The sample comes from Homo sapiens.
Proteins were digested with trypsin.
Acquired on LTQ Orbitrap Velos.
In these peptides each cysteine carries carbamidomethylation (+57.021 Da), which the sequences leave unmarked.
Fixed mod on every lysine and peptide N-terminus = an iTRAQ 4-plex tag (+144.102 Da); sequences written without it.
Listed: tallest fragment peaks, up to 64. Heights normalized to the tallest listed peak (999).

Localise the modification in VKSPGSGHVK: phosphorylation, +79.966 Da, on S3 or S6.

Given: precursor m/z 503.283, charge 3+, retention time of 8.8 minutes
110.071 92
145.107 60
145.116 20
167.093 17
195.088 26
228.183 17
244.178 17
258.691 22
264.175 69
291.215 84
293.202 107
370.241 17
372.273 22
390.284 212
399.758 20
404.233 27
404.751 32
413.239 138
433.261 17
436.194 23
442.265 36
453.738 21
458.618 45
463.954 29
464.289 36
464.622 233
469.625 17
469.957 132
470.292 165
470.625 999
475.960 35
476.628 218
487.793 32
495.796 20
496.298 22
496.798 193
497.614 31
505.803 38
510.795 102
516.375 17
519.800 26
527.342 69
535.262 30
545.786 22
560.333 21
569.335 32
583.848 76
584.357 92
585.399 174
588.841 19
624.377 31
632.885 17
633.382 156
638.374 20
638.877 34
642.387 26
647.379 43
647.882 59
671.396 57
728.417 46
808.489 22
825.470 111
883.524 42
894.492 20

It is on S3, making the peptide VKS(+79.97)PGSGHVK. On the basis of y7++ at 413.239, y5 at 671.396 and y7 at 825.470, the site that fits is S3, not S6.

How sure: confident, 99%
Fragment annotation: y1 at 291.215 | y2 at 390.284 | y3 at 527.342 | y3++ at 264.175 | y5 at 671.396 | y6 at 728.417 | y7 at 825.470 | y7++ at 413.239 | b1 at 244.178 | b2 at 516.375 | b2++ at 258.691 | y2-H2O at 372.273 | y7-H2O++ at 404.233 | y8-H3PO4 at 894.492 | y9-H3PO4++ at 583.848 | b3-H3PO4 at 585.399 | b3-H3PO4++ at 293.202 | b5-H3PO4++ at 370.241 | b6-H2O++ at 453.738 | b7-H3PO4 at 883.524 | b7-H3PO4++ at 442.265 | b8-H3PO4++ at 510.795 | b9-H3PO4++ at 560.333 | prec-H3PO4+++ at 470.625 | int. GH-CO at 167.093 | int. GH at 195.088 | int. PGSGH at 436.194 | int. PGSGHV at 535.262 | H immonium at 110.071 | intact tag at 145.107 | y9-H3PO4++ iso1 at 584.357